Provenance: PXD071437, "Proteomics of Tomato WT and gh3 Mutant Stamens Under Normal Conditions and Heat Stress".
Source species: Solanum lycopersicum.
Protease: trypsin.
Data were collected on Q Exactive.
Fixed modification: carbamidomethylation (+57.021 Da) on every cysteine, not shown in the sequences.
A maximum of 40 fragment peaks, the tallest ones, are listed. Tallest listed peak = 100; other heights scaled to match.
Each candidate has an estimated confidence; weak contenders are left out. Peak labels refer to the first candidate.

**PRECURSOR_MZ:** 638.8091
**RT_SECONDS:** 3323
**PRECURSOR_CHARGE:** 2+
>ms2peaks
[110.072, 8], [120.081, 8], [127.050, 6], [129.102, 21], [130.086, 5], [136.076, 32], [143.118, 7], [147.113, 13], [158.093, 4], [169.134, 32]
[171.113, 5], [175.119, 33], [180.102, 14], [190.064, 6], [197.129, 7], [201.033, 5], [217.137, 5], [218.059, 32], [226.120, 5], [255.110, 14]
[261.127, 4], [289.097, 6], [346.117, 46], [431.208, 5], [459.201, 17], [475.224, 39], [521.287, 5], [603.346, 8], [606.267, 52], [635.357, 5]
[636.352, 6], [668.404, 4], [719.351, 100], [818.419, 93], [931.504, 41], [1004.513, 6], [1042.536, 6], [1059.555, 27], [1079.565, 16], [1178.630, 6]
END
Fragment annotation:
175.119	y1
475.224	y4
606.267	y5
719.351	y6
818.419	y7
931.504	y8
1059.555	y9
218.059	b2
346.117	b3
459.201	b4
158.093	y1-NH3
1042.536	y9-NH3
190.064	a2
431.208	a4
289.097	internal CQ
Hits: {"GCQLVLMGNER": "confident, 99%"}
Calculated mass: 1275.6064 Da
Error: -2.1 ppm
Intensity explained: 67%
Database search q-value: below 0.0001
Protein: Uncharacterized protein (LOC101255117, A0A3Q7HAN1)
Protein positions: 29-39
Protein's organism: Solanum lycopersicum
Stretches of unproven order: G1-C2, G8-E10